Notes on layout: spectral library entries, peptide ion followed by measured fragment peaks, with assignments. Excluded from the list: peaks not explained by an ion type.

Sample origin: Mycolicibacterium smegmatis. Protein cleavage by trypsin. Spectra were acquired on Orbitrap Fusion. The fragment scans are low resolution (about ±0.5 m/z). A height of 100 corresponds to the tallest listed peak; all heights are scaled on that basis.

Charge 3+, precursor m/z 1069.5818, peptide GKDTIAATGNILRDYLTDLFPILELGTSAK
129.1 74 y1-H2O+
136.1 44 imm(Y)
147.2 20 y1+
186.2 43 b2+
218.1 20 y2+
283.2 24 b3-H2O+
301.2 46 b3+
384.3 35 b4-H2O+
402.2 55 b4+
406.3 22 y4+
463.3 49 y5+
487.3 28 a5+
497.3 23 b5-H2O+
515.3 40 b5+
576.3 48 y6+
586.4 31 b6+
657.3 19 b7+
705.3 30 y7+
818.5 34 y8+
960.4 67 b18++
1017.0 54 b19++
1028.6 100 y10+
1029.6 69 y10+ isotope
1090.3 20 b20++
1175.7 22 y11+
1276.0 23 y23++
1337.9 28 y25-H2O++
1347.0 42 y25++
Match probability: 99%

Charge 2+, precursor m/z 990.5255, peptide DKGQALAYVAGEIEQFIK
129.1 100 y1-H2O+
136.1 35 imm(Y)
147.1 37 y1+
226.1 60 b2-H2O+
243.1 25 y2-NH3+
244.2 29 b2+
260.2 32 y2+
407.3 52 y3+
412.2 43 b4-NH3+
429.2 34 b4+
472.2 26 a5+
483.2 24 b5-NH3+
500.3 66 b5+
535.4 42 y4+
613.3 46 b6+
664.4 66 y5+
667.3 28 b7-NH3+
684.4 44 b7+
777.5 38 y6+
847.4 29 b8+
946.6 31 b9+
963.6 68 y8+
964.4 25 y8+ isotope
1034.7 91 y9+
1035.6 34 y9+ isotope
1133.7 50 y10+
1134.5 23 y10+ isotope
1296.8 98 y11+
1297.7 22 y11+ isotope
1367.8 68 y12+
1368.8 39 y12+ isotope
Match probability: 99%

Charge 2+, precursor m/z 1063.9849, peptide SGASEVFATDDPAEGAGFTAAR
120.2 9 imm(F)
175.1 34 y1+
216.1 21 b3+
228.2 25 y2-H2O+
246.2 10 y2+
285.2 12 b4-H2O+
414.1 25 b5-H2O+
432.1 25 b5+
513.3 19 b6-H2O+
531.2 17 b6+
622.3 17 y6+
660.3 12 b7-H2O+
731.3 10 b8-H2O+
750.3 19 y8+
879.5 14 y9+
1047.6 100 y11+
1048.6 24 y11+ isotope
1162.5 11 y12+
1277.7 18 y13+
1378.6 10 y14+
1379.8 10 y14+ isotope
1449.7 10 y15+
Match probability: 99%

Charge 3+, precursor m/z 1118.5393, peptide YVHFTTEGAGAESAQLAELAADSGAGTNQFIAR
136.1 29 imm(Y)
175.2 70 y1+
246.2 54 y2+
359.2 54 y3+
400.3 34 b3+
506.3 30 y4+
634.4 24 y5+
748.5 28 y6+
831.8 26 b16++
849.5 28 y7+
906.6 100 y8+
907.4 48 y8+ isotope
977.6 41 y9+
1006.5 35 b9+
1034.6 74 y10+
1035.6 48 y10+ isotope
1063.7 23 b10+
1064.6 32 y32+++
1121.6 64 y11+
1122.6 45 y11+ isotope
1236.7 71 y12+
1237.6 40 y12+ isotope
1307.7 50 y13+
1308.7 43 y13+ isotope
1378.7 23 y14+
1379.7 23 y14+ isotope
Match probability: 99%

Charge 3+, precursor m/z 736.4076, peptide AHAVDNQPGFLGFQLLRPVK
120.3 13 imm(F)
147.2 39 y1+
181.2 25 a2+
209.1 100 b2+
280.1 53 b3+
343.2 14 y3+
379.3 19 b4+
494.3 14 b5+
499.3 19 y4+
501.1 13 y8++
529.4 18 y9++
612.5 22 y5+
719.4 15 b7-NH3+
725.5 36 y6+
726.5 17 y6+ isotope
853.6 29 y7+
857.6 25 y15++
890.5 21 b9+
1000.8 25 y8+
1057.7 62 y9+
1058.7 38 y9+ isotope
1170.7 19 y10+
Match probability: 99%